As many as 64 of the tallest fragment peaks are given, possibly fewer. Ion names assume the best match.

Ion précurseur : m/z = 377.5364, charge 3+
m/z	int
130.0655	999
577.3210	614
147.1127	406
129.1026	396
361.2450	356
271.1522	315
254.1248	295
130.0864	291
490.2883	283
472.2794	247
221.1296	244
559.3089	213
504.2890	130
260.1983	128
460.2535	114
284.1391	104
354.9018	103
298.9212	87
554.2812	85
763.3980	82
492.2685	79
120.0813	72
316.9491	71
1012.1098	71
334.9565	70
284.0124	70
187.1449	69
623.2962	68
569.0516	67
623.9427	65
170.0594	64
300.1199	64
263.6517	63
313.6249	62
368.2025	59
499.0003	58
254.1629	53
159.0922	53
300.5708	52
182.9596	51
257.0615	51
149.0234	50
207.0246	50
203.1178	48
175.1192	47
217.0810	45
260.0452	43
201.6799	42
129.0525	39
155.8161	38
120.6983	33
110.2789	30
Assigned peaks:
129.1026	y1-H2O
130.0864	y1-NH3
147.1127	y1
159.0922	immonium W
217.0810	int(SE)
254.1248	b2-NH3
254.1629	int(RP)
260.1983	y2
271.1522	b2
284.1391	int(PW)
361.2450	y3
368.2025	b3
472.2794	y4-H2O
490.2883	y4
554.2812	b4
559.3089	y5-H2O
577.3210	y5
763.3980	y6
Top candidate: NRPWSETIK
Certainty: very high
Close rivals: none
PTMs: none
Error: -0.6 ppm
Intensity explained: 55%
From protein: Mediator of RNA polymerase II transcription subunit 1 (MED1, Q15648)
Protein's organism: Homo sapiens
Neutral mass: 1129.587 Da
Order not fixed by the main ion series: N1-R2

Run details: Material from Homo sapiens was analysed. Precursor fragmentation: HCD.